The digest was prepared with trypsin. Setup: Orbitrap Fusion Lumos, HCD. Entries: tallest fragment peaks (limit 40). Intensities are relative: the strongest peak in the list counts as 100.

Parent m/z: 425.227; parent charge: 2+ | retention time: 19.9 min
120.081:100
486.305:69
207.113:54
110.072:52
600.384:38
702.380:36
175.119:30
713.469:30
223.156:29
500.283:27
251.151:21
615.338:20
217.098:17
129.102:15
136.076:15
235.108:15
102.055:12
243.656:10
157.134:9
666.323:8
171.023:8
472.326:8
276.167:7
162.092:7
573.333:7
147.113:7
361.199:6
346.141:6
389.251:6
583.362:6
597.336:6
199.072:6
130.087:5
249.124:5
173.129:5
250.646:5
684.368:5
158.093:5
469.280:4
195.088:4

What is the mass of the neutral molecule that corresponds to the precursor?
Take the m/z, subtract 1.00728, multiply what remains by 2, and you get 848.439 Da.

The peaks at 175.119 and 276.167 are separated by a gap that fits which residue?
Gap 101.048: threonine (T), residue mass 101.048.

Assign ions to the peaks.
120.081 imm F
486.305 y4
207.113 a2
702.380 y6
175.119 y1
217.098 b2-H2O
235.108 b2
102.055 imm E
243.656 y4++
276.167 y2
346.141 b3-H2O
389.251 y3
597.336 y5-H2O
684.368 y6-H2O
158.093 y1-NH3
469.280 y4-NH3

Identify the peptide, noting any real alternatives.
FSEPLTR
Certainty: firm